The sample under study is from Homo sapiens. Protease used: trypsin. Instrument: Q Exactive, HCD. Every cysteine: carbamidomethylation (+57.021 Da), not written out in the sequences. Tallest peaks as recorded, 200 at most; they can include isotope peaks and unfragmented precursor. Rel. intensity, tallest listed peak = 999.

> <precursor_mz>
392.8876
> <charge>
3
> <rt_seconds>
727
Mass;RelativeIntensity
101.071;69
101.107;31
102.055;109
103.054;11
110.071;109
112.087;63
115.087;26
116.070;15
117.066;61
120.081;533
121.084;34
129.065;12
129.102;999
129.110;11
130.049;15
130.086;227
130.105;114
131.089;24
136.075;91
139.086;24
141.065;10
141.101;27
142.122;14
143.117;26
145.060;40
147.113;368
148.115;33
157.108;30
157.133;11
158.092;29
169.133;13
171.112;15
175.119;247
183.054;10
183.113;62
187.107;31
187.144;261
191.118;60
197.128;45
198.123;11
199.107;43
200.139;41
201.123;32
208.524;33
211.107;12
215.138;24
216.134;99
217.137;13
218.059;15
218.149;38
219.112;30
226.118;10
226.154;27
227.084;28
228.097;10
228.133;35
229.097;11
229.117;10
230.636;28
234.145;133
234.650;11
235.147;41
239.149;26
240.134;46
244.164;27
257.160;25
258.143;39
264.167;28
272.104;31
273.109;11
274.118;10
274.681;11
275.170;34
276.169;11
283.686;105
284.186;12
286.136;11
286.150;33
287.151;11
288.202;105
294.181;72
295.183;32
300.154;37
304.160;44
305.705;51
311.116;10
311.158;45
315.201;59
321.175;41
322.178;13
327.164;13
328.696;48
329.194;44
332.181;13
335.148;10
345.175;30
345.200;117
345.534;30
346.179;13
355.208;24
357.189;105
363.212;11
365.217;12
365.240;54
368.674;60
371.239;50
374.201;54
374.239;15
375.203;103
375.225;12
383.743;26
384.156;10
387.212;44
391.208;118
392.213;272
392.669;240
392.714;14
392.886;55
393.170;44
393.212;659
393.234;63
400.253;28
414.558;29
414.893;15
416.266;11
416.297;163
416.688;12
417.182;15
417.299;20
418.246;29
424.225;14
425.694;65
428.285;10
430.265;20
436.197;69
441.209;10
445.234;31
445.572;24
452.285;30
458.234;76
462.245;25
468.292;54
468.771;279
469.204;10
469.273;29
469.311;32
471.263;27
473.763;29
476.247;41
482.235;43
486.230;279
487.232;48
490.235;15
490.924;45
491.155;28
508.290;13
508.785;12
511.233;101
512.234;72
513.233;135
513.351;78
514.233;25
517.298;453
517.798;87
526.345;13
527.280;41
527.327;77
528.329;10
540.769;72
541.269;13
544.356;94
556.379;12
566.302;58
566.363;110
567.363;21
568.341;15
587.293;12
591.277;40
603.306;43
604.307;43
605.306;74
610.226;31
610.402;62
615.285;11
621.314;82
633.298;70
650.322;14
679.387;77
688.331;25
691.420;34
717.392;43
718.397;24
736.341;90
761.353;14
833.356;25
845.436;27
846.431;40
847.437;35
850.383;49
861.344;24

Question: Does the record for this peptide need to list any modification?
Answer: Negative.

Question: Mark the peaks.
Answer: 175.12 y1, 288.20 y2, 416.30 y3, 544.36 y4, 691.42 y5, 286.15 b2, 357.19 b3, 486.23 b4, 633.30 b5, 761.35 b6, 445.23 b7^2, 157.11 y1-H2O, 158.09 y1-NH3, 200.14 y3-NH3^2, 526.35 y4-H2O, 527.33 y4-NH3, 264.17 y4-NH3^2, 469.20 b4-NH3, 615.29 b5-H2O, 329.19 a3, 458.23 a4, 605.31 a5, 387.21 precursor-NH3^3, 392.89 precursor^3, 101.07 Q immonium, 101.11 K immonium, 102.06 E immonium, 112.09 R-NH3 immonium, 120.08 F immonium, 121.08 F immonium 13C, 287.15 b2 13C, 417.30 y3 13C, 487.23 b4 13C, 528.33 y4-NH3 13C

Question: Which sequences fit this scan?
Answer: REAEFQKLR (almost certain, 99%)

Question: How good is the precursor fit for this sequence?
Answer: -0.1 ppm, based on a calculated m/z of 392.8876.